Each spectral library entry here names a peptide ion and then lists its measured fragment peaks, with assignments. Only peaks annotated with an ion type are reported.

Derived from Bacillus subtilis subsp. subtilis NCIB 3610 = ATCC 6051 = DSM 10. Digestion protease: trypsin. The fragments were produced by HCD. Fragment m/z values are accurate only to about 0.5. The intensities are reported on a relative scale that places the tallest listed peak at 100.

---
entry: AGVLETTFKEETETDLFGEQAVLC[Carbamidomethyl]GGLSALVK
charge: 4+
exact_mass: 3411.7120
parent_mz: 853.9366
mass_to_charge: [228.1, 246.2, 359.1, 430.3, 470.1, 499.2, 517.2, 603.3, 744.4, 826.4, 883.4, 904.4, 905.5, 956.5, 1017.4, 1018.4, 1149.5]
i: [58, 23, 30, 29, 34, 30, 24, 27, 46, 66, 21, 100, 54, 21, 83, 53, 31]
assignment: ["b3", "y2", "y3", "y4", "b5", "y5-H2O", "y5", "b11++", "y8", "b15++", "b16++", "y9", "y9 iso1", "b17++", "y10", "y10 iso1", "b21++"]
Certainty: confident